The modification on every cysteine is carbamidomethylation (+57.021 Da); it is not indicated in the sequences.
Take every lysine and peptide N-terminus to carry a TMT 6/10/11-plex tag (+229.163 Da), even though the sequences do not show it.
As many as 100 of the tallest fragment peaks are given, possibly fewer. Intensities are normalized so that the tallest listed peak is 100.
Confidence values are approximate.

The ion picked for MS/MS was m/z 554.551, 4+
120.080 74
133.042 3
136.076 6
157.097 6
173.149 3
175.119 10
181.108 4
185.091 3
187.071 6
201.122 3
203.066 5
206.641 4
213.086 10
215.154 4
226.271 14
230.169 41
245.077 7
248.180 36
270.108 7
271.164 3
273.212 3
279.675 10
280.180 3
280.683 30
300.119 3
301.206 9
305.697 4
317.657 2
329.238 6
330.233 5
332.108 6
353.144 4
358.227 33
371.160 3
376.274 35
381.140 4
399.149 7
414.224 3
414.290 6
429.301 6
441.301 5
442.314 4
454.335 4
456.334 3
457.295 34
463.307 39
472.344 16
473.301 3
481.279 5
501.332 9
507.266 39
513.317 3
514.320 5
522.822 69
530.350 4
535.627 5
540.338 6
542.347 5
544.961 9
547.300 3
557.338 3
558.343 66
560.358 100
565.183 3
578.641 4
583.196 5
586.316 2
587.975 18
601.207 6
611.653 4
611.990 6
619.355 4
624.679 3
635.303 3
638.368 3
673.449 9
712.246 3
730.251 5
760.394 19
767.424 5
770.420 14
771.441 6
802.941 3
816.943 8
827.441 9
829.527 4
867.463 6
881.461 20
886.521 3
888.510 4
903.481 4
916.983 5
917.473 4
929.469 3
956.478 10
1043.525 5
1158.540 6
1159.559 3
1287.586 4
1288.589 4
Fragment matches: y1 (376.27) | y2 (463.31) | y3 (560.36) | y3(2+) (280.68) | y4 (673.45) | y6 (829.53) | b1 (358.23) | b2 (457.30) | b3 (558.34) | b5 (770.42) | b6 (827.44) | b7 (956.48) | b8 (1043.53) | b9 (1158.54) | b10 (1287.59) | y3-H2O (542.35) | b3-H2O (540.34) | b4-NH3 (638.37) | a1 (330.23) | a2 (429.30) | a3 (530.35) | int(PDG) (270.11) | int(ESD) (332.11) | int(PDGE) (399.15) | int(PDGESD) (601.21) | intact tag (230.17) | b10 M+1 (1288.59)
Proposed peptide: QVTPDGESDEVGVIPSK
Est. probability: 99%
Other candidates: none
Molecular formula: C90[13C]8H161N21[15N]2O34
Calculated mass: 2214.1785 Da
Bond coverage: 14 of 16
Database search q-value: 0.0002
Residues whose order the peaks leave open: P4-D5, G12-V13

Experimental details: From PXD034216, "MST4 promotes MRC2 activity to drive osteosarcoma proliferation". Species: Homo sapiens. Sample details: strain: SaOS-2; material: osteosarcoma cells; tmt mix: MST4 overexpression and empty vector control, three replicates each. Protein digestion was performed with trypsin. Acquired on Orbitrap Fusion with HCD.